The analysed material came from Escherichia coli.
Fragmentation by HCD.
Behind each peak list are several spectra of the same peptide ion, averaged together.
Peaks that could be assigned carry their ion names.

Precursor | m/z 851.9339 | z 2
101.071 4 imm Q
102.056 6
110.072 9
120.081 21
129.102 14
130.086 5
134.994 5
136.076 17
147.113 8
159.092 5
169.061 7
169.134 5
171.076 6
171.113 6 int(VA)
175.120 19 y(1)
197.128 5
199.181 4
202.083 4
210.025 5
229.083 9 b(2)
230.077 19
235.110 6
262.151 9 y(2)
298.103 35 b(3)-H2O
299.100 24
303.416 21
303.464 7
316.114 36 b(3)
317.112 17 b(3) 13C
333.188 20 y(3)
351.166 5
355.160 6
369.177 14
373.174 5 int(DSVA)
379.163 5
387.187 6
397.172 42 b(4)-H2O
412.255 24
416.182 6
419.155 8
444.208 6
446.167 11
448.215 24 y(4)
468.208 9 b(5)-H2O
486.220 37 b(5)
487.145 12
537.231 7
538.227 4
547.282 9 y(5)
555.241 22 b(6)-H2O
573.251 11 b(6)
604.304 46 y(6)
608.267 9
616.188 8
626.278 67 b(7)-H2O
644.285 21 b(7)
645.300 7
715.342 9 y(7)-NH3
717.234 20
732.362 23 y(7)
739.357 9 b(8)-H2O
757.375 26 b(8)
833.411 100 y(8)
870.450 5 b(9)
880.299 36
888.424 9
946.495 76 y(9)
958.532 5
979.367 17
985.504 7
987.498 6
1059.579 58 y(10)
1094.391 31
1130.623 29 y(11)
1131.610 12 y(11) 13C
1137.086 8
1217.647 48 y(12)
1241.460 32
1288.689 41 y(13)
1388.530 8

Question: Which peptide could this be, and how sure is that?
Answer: [Acetyl]-ADSVASALITQGVDASR (99%)